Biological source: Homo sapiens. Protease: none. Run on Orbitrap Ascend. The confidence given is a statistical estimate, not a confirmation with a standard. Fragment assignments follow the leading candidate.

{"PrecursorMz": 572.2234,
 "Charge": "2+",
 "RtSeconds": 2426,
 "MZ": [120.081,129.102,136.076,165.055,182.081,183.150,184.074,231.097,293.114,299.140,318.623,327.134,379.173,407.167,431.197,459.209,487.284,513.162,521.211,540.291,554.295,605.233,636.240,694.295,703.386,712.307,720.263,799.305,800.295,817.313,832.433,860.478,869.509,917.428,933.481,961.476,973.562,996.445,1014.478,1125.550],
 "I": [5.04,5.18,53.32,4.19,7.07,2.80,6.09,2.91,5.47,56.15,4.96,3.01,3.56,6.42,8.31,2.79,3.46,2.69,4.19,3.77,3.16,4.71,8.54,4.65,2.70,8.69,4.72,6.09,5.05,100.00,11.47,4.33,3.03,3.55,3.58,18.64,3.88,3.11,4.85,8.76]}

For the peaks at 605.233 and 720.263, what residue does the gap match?
The interval measures 115.030 and matches aspartate (D), residue mass 115.027.

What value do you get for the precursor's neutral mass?
Neutral mass: 1142.432 Da; formula: (m/z − 1.00728) × 2.

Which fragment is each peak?
136.076 imm(Y) | 182.081 y1 | 299.140 a2 | 327.134 b2 | 407.167 int PDGH | 521.211 int PDGHN | 605.233 y5 | 636.240 int PDGHND | 720.263 y6 | 799.305 y7-H2O | 800.295 y7-NH3 | 817.313 y7

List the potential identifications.
YYPDGHNDY, firm